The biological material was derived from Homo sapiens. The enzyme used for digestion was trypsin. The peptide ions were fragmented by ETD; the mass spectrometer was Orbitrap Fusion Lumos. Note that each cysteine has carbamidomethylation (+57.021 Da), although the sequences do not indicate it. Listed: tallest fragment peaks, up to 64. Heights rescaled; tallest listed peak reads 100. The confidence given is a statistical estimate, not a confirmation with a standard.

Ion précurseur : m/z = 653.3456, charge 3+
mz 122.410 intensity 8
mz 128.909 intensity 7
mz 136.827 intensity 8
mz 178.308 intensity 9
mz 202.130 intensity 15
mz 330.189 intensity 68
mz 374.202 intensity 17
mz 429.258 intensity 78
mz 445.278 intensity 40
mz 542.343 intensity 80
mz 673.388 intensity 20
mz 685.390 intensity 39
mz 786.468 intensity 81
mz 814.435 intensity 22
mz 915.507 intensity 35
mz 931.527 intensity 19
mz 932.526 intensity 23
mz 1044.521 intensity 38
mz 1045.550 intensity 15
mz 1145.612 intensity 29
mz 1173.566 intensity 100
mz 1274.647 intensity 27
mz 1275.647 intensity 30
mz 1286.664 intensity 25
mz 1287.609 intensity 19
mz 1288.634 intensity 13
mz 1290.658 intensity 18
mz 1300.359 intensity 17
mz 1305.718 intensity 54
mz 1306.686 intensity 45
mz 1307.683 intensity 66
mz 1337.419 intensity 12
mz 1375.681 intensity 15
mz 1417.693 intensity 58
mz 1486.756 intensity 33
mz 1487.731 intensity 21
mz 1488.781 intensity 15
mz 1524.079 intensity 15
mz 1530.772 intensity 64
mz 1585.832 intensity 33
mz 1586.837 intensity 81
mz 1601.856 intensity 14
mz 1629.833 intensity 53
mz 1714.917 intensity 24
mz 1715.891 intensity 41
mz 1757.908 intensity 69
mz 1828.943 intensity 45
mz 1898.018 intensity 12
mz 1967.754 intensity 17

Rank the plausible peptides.
INELPTEETEIMIVQAK
How sure: 99%

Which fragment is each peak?
z2: 202.130
z3: 330.189
c3: 374.202
z4: 429.258
y4: 445.278
z5: 542.343
z6: 673.388
c6: 685.390
z7: 786.468
c7: 814.435
z8: 915.507
y8: 931.527
c9: 1044.521
z10: 1145.612
c10: 1173.566
z11: 1274.647
z11+H: 1275.647
c11: 1286.664
y11: 1290.658
z12: 1375.681
c12: 1417.693
c13: 1530.772
z14: 1585.832
z14+H: 1586.837
y14: 1601.856
c14: 1629.833
z15+H: 1715.891
c15: 1757.908
c16: 1828.943